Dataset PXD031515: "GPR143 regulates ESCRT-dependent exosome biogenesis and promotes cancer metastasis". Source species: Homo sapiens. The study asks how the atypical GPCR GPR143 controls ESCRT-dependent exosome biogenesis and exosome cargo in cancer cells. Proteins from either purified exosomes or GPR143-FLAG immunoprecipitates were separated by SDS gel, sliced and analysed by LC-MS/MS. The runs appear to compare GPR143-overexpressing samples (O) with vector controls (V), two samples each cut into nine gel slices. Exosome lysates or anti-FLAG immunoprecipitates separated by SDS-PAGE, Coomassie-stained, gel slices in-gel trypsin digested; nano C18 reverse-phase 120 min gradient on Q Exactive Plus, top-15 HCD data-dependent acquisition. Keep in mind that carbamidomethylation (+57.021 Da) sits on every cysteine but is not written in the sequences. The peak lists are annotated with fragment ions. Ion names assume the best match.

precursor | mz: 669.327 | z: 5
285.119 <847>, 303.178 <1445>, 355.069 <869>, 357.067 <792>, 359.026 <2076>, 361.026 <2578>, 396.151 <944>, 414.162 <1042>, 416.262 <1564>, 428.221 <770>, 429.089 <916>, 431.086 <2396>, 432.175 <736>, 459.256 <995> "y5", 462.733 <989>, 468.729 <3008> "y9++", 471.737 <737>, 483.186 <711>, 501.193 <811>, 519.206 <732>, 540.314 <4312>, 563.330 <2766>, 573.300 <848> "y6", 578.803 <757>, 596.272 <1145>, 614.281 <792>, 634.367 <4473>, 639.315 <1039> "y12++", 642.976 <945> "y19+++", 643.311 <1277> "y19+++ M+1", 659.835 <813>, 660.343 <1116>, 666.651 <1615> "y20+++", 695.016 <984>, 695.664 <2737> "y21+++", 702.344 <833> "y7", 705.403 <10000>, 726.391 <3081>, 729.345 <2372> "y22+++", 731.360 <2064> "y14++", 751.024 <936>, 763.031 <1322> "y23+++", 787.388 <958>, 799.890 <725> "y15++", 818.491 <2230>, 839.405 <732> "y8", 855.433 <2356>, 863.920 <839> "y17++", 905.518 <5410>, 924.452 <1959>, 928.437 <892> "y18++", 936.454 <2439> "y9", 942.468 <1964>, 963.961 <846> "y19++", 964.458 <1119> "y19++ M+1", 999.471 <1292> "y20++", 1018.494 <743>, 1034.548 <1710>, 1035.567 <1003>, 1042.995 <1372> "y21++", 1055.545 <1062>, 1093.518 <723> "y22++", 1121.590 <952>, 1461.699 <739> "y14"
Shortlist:
1. [+42.0106]-KEIQWESLTTSAAEGAHPSPLMPHENPASGK | 80%
2. K[+42.0106]EIQWESLTTSAAEGAHPSPLMPHENPASGK | 20%
From protein: G-protein coupled receptor 143 (GPR143, P51810); Position in protein: 325-355; Protein's organism: Homo sapiens; Observed mass: 3341.599 Da